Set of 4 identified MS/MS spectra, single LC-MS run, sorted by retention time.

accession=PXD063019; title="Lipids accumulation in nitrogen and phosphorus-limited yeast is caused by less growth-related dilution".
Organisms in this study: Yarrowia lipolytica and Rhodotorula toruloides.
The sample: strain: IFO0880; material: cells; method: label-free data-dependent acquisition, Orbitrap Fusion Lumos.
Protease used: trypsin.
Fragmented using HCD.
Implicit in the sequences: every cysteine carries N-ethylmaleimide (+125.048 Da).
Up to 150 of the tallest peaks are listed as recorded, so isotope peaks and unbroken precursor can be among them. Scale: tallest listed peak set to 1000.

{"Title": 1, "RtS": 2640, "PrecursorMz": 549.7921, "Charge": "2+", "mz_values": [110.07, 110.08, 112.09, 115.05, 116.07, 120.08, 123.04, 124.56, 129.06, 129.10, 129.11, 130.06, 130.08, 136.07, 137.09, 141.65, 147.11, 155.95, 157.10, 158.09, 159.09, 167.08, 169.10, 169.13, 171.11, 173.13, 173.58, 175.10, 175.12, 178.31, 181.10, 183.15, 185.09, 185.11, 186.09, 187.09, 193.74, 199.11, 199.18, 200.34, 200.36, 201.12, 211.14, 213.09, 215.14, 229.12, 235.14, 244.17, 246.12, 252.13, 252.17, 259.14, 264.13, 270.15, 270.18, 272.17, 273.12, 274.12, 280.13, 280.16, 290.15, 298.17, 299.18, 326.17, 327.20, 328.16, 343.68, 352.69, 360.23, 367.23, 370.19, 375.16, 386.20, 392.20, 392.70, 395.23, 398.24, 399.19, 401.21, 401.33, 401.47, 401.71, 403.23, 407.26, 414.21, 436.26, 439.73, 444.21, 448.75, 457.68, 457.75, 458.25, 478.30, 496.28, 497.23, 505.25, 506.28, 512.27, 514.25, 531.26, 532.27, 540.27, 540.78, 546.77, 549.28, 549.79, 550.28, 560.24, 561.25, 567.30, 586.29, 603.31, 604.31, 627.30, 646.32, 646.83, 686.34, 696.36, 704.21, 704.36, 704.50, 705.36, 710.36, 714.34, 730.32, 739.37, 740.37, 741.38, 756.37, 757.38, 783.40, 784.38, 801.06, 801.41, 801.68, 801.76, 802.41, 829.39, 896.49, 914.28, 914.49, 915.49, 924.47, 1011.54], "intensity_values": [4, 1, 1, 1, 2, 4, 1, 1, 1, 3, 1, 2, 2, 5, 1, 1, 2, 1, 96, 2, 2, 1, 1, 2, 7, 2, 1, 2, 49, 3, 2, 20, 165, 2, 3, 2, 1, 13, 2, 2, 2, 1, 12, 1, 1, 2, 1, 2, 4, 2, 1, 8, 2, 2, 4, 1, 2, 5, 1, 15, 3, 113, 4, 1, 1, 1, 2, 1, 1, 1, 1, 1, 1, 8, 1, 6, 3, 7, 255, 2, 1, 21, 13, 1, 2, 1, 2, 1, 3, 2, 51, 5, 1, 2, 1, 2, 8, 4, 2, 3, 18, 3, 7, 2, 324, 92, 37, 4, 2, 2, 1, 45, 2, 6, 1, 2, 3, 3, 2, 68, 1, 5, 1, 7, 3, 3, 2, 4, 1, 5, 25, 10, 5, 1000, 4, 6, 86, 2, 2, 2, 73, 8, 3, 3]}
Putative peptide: SPIPTAELDR (confidence 99%)
Matched peaks: 112.09 (R-NH3 immonium), 157.10 (a2), 158.09 (y1-NH3), 167.08 (b2-H2O), 171.11 (internal-PT-CO), 175.12 (y1), 181.10 (internal-PT-H2O), 183.15 (internal-PI-CO), 185.09 (b2), 186.09 (b2 iso1), 199.11 (internal-PT), 201.12 (internal-LD-CO), 211.14 (internal-PI), 229.12 (internal-LD), 270.18 (a3), 273.12 (y2-NH3), 280.16 (b3-H2O), 290.15 (y2), 298.17 (b3), 299.18 (b3 iso1), 343.68 (y6-H2O²⁺), 352.69 (y6²⁺), 367.23 (a4), 386.20 (y3-NH3), 392.20 (y7-H2O²⁺), 392.70 (y7-H2O²⁺ iso1), 395.23 (b4), 399.19 (internal-PTAE), 401.21 (y7²⁺), 401.71 (y7²⁺ iso1), 403.23 (y3), 448.75 (y8-H2O²⁺), 457.75 (y8²⁺), 458.25 (y8²⁺ iso1), 496.28 (b5), 506.28 (y9²⁺), 512.27 (internal-PTAEL), 532.27 (y4), 540.78 (precursor-H2O²⁺), 549.79 (precursor²⁺), 603.31 (y5), 604.31 (y5 iso1), 627.30 (internal-PTAELD), 686.34 (y6-H2O), 696.36 (b7), 704.36 (y6), 705.36 (y6 iso1), 783.40 (y7-H2O), 784.38 (y7-NH3), 801.41 (y7), 802.41 (y7 iso1), 914.49 (y8), 915.49 (y8 iso1), 924.47 (b9), 1011.54 (y9)

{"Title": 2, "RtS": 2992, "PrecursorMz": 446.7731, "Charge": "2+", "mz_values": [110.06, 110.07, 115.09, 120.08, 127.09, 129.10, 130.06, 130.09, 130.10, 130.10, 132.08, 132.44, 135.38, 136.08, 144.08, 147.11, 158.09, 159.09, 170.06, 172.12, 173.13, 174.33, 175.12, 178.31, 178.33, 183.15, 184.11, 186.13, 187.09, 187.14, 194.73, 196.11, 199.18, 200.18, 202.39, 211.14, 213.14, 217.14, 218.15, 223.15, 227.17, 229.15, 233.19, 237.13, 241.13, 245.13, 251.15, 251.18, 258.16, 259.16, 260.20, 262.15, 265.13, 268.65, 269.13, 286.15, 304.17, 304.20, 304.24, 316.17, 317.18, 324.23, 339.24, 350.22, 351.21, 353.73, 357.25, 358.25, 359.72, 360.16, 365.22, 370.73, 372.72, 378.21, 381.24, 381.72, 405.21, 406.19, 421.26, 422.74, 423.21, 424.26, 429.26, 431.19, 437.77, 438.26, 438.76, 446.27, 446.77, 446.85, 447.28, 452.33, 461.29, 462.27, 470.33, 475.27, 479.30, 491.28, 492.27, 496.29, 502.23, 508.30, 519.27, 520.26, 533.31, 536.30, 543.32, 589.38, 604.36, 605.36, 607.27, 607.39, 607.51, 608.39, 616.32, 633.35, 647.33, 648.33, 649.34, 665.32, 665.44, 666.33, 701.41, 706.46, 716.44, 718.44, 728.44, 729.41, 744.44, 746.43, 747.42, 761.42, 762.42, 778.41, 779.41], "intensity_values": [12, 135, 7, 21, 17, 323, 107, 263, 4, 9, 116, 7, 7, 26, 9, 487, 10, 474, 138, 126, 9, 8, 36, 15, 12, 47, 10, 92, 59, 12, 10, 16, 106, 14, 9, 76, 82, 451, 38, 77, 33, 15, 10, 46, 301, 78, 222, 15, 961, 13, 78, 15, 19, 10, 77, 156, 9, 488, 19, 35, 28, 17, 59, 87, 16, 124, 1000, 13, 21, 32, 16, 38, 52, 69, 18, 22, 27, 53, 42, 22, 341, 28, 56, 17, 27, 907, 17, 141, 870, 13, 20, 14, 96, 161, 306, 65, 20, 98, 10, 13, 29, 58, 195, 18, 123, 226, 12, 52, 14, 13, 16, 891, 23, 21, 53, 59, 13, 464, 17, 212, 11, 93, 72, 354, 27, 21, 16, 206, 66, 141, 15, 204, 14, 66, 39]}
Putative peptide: WVHLPLK (confidence 99%)
Matched peaks: 110.07 (H immonium), 129.10 (y1-H2O), 130.09 (y1-NH3), 147.11 (y1), 159.09 (W immonium), 183.15 (internal-LP-CO), 211.14 (internal-LP), 223.15 (internal-HL-CO), 237.13 (internal-VH), 251.15 (internal-HL), 258.16 (a2), 259.16 (a2 iso1), 260.20 (y2), 268.65 (b4²⁺), 286.15 (b2), 304.20 (y5²⁺), 317.18 (b5²⁺), 324.23 (internal-LPL), 339.24 (y3-H2O), 350.22 (internal-VHL), 353.73 (y6²⁺), 357.25 (y3), 358.25 (y3 iso1), 405.21 (b3-H2O), 423.21 (b3), 437.77 (precursor-H2O²⁺), 438.26 (precursor-NH3²⁺), 438.76 (precursor-NH3²⁺ iso1), 446.77 (precursor²⁺), 447.28 (precursor²⁺ iso1), 461.29 (internal-HLPL), 470.33 (y4), 508.30 (a4), 536.30 (b4), 607.39 (y5), 608.39 (y5 iso1), 633.35 (b5), 706.46 (y6), 718.44 (a6), 746.43 (b6)
Probable co-eluting peptide: MLDAPFAK [z=2] - 218.15 (y2), 245.13 (b2), 360.16 (b3), 365.22 (y3), 462.27 (y4), 533.31 (y5), 648.33 (y6), 761.42 (y7)

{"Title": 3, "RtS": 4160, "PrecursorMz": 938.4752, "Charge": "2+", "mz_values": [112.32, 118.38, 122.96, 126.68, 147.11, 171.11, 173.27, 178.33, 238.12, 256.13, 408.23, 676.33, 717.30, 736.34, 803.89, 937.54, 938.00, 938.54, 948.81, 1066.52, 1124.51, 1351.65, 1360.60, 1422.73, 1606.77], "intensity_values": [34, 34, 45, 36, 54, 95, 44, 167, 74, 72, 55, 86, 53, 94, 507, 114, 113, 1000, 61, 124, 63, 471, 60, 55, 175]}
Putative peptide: VAVPSAPTSPDQFDFVAK (confidence 90%)
Matched peaks: 147.11 (y1), 171.11 (b2), 238.12 (internal-PSA-H2O), 256.13 (internal-PSA), 676.33 (y12²⁺), 803.89 (y15²⁺), 1066.52 (y9), 1351.65 (y12), 1606.77 (y15)

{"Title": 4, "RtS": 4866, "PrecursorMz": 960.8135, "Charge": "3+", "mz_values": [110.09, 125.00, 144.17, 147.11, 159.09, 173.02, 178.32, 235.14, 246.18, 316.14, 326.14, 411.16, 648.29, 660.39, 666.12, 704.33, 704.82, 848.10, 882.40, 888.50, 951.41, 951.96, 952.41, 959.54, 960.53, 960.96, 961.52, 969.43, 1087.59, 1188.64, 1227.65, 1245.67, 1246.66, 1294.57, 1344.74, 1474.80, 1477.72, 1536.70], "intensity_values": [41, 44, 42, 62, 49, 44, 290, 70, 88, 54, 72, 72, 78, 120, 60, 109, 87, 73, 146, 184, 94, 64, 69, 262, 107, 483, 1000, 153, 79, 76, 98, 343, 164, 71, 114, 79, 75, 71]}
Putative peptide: YVGSFEQASPNNIEVGTQADLSDLVVK (confidence 90%)
Matched peaks: 147.11 (y1), 235.14 (a2), 246.18 (y2), 326.14 (internal-PNN), 660.39 (y6), 882.40 (b8), 888.50 (y8), 951.41 (b9-H2O), 952.41 (b9-H2O iso1), 969.43 (b9), 1087.59 (y10), 1188.64 (y11), 1227.65 (y12-H2O), 1245.67 (y12), 1294.57 (b12), 1344.74 (y13), 1536.70 (b14)